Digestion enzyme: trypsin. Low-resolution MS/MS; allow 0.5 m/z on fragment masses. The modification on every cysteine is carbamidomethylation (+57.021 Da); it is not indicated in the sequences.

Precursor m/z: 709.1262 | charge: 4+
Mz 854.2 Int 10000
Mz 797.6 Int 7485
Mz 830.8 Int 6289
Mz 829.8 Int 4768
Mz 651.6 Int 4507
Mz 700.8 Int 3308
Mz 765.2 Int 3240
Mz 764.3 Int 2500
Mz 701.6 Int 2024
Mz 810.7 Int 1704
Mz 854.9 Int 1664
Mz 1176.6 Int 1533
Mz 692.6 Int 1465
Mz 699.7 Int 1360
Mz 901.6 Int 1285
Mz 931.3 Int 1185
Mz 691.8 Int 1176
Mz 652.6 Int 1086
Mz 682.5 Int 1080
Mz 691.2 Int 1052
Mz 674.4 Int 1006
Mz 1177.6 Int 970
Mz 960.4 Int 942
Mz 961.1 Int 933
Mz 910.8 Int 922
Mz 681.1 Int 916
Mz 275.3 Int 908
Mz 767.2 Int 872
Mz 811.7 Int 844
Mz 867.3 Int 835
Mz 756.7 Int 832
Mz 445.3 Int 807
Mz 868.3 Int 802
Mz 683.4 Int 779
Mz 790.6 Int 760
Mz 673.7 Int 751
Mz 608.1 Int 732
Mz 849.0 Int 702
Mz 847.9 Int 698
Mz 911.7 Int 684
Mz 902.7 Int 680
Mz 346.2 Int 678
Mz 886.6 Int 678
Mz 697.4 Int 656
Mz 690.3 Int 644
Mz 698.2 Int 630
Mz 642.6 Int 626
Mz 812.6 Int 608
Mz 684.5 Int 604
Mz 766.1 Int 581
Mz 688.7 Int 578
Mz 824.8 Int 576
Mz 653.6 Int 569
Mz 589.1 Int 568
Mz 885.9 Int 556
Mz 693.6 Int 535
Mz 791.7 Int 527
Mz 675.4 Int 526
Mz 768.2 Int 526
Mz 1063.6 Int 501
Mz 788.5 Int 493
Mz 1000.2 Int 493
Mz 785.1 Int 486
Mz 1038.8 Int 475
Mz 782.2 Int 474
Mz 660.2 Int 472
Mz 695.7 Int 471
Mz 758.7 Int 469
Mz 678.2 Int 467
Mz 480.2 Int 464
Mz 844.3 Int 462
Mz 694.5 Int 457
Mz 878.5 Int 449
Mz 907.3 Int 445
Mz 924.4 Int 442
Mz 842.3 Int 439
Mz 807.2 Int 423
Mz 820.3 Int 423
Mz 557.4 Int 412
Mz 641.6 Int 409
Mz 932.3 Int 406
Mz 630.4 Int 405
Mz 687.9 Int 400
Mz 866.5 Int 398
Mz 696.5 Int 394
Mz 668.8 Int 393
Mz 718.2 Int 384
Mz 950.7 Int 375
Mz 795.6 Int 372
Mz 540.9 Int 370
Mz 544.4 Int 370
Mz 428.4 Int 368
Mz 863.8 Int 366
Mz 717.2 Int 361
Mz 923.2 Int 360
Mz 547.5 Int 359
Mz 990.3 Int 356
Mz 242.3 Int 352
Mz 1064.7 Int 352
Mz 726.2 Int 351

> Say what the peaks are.
ion	m/z
y12^2	651.6
y13^2 +V	700.8
y14^2 +Q	765.2
y18^2	1000.2
y20^3 +YK	764.3
y23^3 +AVV	854.2
b2 +NC	275.3
b3 +A	346.2
b4 +V	445.3
b9	1063.6
b10 +L	1176.6
b13^2 +EQV	767.2
b14^2 +S	810.7
b16^2 +TV	910.8
b17^2 +V	960.4
y15^2 or b22^3	829.8
b9 13C	1064.7
b10 13C	1177.6

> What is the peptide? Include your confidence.
NCAVVYKDLLEQVSTVVQKPSQEAK
Conf.: almost certain, 99%

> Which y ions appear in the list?
y12, y13, y14, y18, y20 and y23.